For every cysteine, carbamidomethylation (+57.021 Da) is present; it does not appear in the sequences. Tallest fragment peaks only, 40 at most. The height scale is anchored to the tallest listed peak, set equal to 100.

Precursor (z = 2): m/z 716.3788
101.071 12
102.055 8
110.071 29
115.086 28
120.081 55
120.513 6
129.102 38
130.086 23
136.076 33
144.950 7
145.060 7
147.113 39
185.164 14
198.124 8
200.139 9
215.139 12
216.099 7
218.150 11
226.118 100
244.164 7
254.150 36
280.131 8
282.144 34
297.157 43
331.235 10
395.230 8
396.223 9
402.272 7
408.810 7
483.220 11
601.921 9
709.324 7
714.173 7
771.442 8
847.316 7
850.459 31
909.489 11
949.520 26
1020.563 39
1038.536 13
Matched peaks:
| m/z | ion |
|---|---|
| 147.11 | y1 |
| 218.15 | y2 |
| 331.24 | y3 |
| 402.27 | y4 |
| 850.46 | y8 |
| 949.52 | y9 |
| 1020.56 | y10 |
| 483.22 | b5 |
| 129.10 | y1-H2O |
| 130.09 | y1-NH3 |
| 200.14 | y2-H2O |
| 297.16 | APQ internal |
| 396.22 | PQAV internal |
| 101.07 | imm Q |
| 120.08 | imm F |
Peptide: DAPQAVSN[Deamidated]FVALAK (fairly high)
Modified residues: deamidation on N8 | Calculated mass: 1430.7405 Da | Precursor mass error: +1.7 ppm | Matched intensity: 46% | Bonds covered: 7 of 13 | Stretches of unproven order: D1-Q4, S7-V10

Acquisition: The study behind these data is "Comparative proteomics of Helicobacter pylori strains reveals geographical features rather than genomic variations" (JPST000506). Recorded for this sample: organism: Helicobacter pylori. The proteins were cleaved with trypsin.